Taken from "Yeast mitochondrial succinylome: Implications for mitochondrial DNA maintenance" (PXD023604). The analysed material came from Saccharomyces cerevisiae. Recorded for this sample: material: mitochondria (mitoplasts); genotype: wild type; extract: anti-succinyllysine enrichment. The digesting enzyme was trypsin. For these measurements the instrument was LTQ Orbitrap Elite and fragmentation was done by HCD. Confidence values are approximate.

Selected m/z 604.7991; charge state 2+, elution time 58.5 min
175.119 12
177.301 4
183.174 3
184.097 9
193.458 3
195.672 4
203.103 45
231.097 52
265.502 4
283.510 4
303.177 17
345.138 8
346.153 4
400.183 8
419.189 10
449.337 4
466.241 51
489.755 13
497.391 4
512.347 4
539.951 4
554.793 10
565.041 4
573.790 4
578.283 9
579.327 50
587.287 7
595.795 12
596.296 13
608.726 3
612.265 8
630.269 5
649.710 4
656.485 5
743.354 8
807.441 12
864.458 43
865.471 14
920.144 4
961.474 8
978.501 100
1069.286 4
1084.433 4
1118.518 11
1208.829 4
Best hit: TENGK[Succinyl]IYQR, probability 0.99
PTMs: succinylation on K5
Formula: C51H81N15O19
Calculated mass: 1207.5833 Da
Mass error: +0.3 ppm
Intensity explained: 76%
Cleavages seen: 7 of 8
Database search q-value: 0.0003
Matched peaks: 175.119 y(1), 203.103 a(2), 231.097 b(2), 303.177 y(2), 345.138 b(3), 400.183 internal NGK[Succinyl], 466.241 y(3), 489.755 y(7)++, 579.327 y(4), 595.795 parent-H2O++, 596.296 parent-H2O++ isotope, 612.265 b(5)-H2O, 630.269 b(5), 743.354 b(6), 807.441 y(5), 864.458 y(6), 961.474 y(7)-NH3, 978.501 y(7)